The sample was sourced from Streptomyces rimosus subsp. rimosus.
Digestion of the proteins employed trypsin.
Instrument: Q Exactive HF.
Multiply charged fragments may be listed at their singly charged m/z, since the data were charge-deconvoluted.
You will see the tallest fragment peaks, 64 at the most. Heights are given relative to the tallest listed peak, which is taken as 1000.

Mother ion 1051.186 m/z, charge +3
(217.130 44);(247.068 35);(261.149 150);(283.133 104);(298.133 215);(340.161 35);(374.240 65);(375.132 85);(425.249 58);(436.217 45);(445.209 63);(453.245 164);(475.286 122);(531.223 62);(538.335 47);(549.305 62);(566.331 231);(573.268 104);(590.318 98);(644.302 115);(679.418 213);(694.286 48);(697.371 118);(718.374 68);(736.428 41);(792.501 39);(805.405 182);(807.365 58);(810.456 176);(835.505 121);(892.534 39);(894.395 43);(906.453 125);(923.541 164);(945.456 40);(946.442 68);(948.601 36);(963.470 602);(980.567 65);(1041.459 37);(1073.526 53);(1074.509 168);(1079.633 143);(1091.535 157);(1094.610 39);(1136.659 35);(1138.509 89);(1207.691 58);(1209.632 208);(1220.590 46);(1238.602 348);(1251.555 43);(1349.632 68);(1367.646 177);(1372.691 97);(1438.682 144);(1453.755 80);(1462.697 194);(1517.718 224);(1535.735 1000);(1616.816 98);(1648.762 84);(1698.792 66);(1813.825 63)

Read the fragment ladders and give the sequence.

The precursor m/z of 1051.186 at charge 3+ translates to a neutral mass of 3150.536 Da.

y series, C-terminal residue first, counted from water plus a proton (19.018):
y ion 374.240: +355.222 = residues not identified by this step
y ion 475.286: +101.046 = T
y ion 590.318: +115.032 = D
y ion 718.374: +128.056 = Q
y ion 805.405: +87.031 = S
y ion 906.453: +101.048 = T
y ion 963.470: +57.017 = G
y ion 1091.535: +128.065 = Q
y ion 1238.602: +147.067 = F
y ion 1367.646: +129.044 = E
y ion 1438.682: +71.036 = A
y ion 1535.735: +97.053 = P
y ion 1698.792: +163.057 = Y
y ion 1813.825: +115.033 = D
Going from the last y ion to the whole peptide (MH+): 1337.72 = residues not identified by this step

From a start of one proton (1.007), the b ions read from the N-terminal end:
b ion 697.371: +696.364 = residues not identified by this step
b ion 810.456: +113.085 = L/I
b ion 923.541: +113.085 = L/I
b ion 980.567: +57.026 = G
b ion 1079.633: +99.066 = V
b ion 1136.659: +57.026 = G
b ion 1207.691: +71.032 = A
b ion 1453.755: +246.064 = a gap (could be D + M, in either order)
b ion 1616.816: +163.061 = Y

Joining the ladders at b 1207.691 and y 1813.825: 131.03 = M

Sequence with mass gaps: (696.364 Da)LLGVGAMDYPAEFQGTSQDT(355.222 Da). Read L as L or I.

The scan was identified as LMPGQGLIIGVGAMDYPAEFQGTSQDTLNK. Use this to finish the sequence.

Gap 696.364 -> LMPGQGL (696.363)
Gap 355.222 -> LNK (355.222)
Whole peptide: calculated 3150.537 Da, measured 3150.536.

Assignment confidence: secure
Fragment matches: 1535.74 is y14, 963.47 is y9, 1238.60 is y11, 566.33 is int. PGQGLI, 1517.72 is y14-H2O, 805.41 is y7, 1367.65 is y12, 810.46 is b8, 1074.51 is y10-NH3, 923.54 is b9, 453.25 is int. PGQGL, 1091.54 is y10, 1438.68 is y13, 1079.63 is b11, 906.45 is y8, 475.29 is y4, 697.37 is b7, 573.27 is int. PAEFQ, 1616.82 is b16, 590.32 is y5, 375.13 is int. GAMD, 1453.76 is b15, 1349.63 is y12-H2O, 718.37 is y6, 946.44 is y9-NH3, 1698.79 is y15, 980.57 is b10, 374.24 is y3, 1813.83 is y16, 445.21 is int. PAEF, 1207.69 is b13, 1073.53 is y10-H2O, 1220.59 is y11-H2O, 945.46 is y9-H2O, 340.16 is int. PGQG, 1136.66 is b12